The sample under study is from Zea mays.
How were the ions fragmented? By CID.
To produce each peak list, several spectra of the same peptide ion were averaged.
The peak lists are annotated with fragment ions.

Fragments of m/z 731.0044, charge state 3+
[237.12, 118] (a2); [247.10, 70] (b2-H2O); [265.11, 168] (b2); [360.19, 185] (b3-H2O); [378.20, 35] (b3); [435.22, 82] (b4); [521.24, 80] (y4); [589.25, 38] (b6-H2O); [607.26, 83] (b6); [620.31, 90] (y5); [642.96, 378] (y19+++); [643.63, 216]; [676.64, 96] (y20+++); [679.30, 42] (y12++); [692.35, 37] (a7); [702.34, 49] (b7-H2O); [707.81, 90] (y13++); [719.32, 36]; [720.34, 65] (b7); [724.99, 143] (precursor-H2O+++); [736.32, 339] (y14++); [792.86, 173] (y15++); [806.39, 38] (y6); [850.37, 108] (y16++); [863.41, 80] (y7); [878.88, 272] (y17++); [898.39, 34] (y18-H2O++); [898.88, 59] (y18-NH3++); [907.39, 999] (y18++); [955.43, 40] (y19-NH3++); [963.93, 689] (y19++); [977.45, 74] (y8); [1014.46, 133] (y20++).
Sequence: YTIGGDLGGGEGHNGWVSC[Carbamidomethyl]VR
Assignment confidence: 0.99
Mods: carbamidomethylation on C19
Explained intensity: 95%
Bond coverage: 14 of 20